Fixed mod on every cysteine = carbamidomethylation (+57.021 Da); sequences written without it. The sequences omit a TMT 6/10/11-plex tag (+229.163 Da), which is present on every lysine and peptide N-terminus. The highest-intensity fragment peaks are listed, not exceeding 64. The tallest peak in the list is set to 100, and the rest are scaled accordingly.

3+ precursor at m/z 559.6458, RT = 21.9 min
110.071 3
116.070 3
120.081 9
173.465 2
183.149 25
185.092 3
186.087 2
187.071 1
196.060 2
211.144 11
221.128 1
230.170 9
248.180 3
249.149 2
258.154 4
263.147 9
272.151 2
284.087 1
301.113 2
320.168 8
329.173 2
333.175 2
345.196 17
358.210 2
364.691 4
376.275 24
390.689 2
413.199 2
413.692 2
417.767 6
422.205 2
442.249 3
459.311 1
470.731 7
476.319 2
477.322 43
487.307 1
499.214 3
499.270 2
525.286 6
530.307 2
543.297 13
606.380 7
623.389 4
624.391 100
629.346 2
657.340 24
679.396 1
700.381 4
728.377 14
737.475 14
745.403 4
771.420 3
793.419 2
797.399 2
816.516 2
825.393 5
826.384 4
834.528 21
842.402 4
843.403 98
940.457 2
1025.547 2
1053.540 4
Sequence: DPTNADPIFTK
How sure: confident, 99%
PTMs: only the fixed ones; Elemental formula: C70[13C]8H123N15[15N]2O23; Error: -1.9 ppm; From protein: Guanine nucleotide exchange factor synembryn-like protein (CTHT_0058870, G0SCZ0); Order not fixed by the main ion series: none
Annotation: imm F 120.081; int PI-CO 183.149; int NA 186.087; int AD 187.071; int PI 211.144; whole tag 230.170; int NAD 301.113; b1+ 345.196; int PIF 358.210; y1+ 376.275; y5++ 417.767; b2+ 442.249; y2-H2O+ 459.311; y2+ 477.322; int PTNAD 499.214; b3-H2O+ 525.286; b3+ 543.297; y3-H2O+ 606.380; y3+ 624.391; a4+ 629.346; b4+ 657.340; a5+ 700.381; b5+ 728.377; y4+ 737.475; y5-H2O+ 816.516; b6-H2O+ 825.393; b6-NH3+ 826.384; y5+ 834.528; b6+ 843.403; b7+ 940.457; a8+ 1025.547; b8+ 1053.540

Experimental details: The sample analysed here came from Thermochaetoides thermophila. The sample: strain: CGMCC 3.17990; material: mycelium; medium: CCM medium; time: 3 days growth; temperature: 30, 50 and 55 °C mixed in one TMT set; fraction: 17. Proteins were digested with trypsin. Mass spectrometer: Q Exactive Plus. Fragmentation method: HCD.